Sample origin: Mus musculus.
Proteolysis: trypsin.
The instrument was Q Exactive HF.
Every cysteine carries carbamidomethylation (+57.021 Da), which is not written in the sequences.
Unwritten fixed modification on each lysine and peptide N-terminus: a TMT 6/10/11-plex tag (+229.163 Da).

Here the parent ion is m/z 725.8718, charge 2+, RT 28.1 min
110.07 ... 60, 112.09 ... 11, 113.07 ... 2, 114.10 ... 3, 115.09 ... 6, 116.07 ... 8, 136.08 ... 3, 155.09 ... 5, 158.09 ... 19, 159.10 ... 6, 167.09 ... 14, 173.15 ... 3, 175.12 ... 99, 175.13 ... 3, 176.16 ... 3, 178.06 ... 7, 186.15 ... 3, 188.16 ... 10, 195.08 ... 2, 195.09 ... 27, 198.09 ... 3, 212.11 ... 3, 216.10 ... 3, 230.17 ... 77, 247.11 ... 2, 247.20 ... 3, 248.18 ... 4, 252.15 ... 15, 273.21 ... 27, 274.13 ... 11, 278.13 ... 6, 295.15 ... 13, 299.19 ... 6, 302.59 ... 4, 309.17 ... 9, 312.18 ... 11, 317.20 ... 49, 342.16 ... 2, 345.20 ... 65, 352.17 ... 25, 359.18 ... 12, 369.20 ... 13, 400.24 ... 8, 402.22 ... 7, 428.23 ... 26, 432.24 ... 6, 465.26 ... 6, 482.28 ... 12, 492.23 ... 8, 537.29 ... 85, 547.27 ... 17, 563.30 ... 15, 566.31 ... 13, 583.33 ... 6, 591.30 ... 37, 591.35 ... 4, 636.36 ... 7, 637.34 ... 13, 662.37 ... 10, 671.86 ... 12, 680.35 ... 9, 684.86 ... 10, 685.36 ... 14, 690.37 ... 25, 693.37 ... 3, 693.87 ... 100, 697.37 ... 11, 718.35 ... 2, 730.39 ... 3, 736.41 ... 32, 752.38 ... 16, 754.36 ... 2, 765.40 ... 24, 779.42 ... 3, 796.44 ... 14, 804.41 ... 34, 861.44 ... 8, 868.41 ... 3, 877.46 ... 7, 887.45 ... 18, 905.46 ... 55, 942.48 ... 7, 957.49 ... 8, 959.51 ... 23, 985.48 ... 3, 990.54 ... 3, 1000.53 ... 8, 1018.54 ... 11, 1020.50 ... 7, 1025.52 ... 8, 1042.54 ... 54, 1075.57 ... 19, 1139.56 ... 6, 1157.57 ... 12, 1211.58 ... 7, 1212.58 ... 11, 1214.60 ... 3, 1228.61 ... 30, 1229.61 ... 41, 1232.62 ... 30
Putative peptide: DM(+15.99)YVNTIGHR, probability 0.99
Modifications: oxidation on M2
Formula: C59[13C]4H100N17[15N]O19S
Precursor mass error: +3.7 ppm
Share of listed intensity explained: 57%
Organism: Mus musculus
Precursor neutral mass: 1449.729 Da
Residues the ladder does not order: none
Peak annotations: immonium H at 110.07, immonium R-NH3 at 112.09, immonium Y at 136.08, y1-NH3 at 158.09, y1 at 175.12, tag ion at 230.17, y2-NH3 at 295.15, y2 at 312.18, a1 at 317.20, b1 at 345.20, y3-NH3 at 352.17, y3 at 369.20, b2-CH4SO at 428.23, y4-NH3 at 465.26, y4 at 482.28, b2 at 492.23, y5-NH3 at 566.31, y5 at 583.33, b3-CH4SO at 591.30, y6-NH3 at 680.35, b4-CH4SO at 690.37, parent-CH4SO(2+) at 693.87, y6 at 697.37, b4 at 754.36, y7-NH3 at 779.42, y7 at 796.44, b5-CH4SO at 804.41, b5 at 868.41, b6-CH4SO at 905.46, y8-NH3 at 942.48, y8 at 959.51, b7-CH4SO at 1018.54, y9-CH4SO at 1042.54, b8-CH4SO at 1075.57, b8 at 1139.56